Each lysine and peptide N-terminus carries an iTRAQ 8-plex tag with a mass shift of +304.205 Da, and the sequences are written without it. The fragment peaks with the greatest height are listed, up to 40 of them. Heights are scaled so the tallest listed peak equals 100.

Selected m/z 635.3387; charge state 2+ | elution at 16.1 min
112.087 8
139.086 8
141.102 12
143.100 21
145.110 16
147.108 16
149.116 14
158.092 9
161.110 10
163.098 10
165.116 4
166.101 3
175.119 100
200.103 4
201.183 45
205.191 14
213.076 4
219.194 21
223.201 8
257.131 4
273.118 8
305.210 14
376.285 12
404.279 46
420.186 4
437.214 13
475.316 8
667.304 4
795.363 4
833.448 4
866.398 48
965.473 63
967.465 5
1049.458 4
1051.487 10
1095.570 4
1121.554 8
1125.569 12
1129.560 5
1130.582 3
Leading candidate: VAQTEFDR (prob. 99%)
Molecular formula: C48[13C]7H88N15[15N]O18
Order not fixed by the main ion series: T4-E5, F6-D7
Ions assigned:
imm(R-NH3)	112.087
y1-NH3	158.092
y1	175.119
internal AQ	200.103
y2-NH3	273.118
cleaved tag	305.210
a1	376.285
b1	404.279
y3-NH3	420.186
y3	437.214
b2	475.316
y5	667.304
y6	795.363
y7	866.398
b7	1095.570

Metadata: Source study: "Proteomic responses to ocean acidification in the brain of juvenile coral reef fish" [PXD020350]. The sample was sourced from Acanthochromis polyacanthus. Recorded for this sample: material: whole brain; time: juvenile, 5 weeks old; extract: protein, tryptic peptides, SCX fractionated; mixed channels: control and elevated CO2 (short-term, long-term, inter-generational) for sensitive and tolerant parental phenotypes. Protease used: trypsin. Note that the instrument was Q Exactive HF.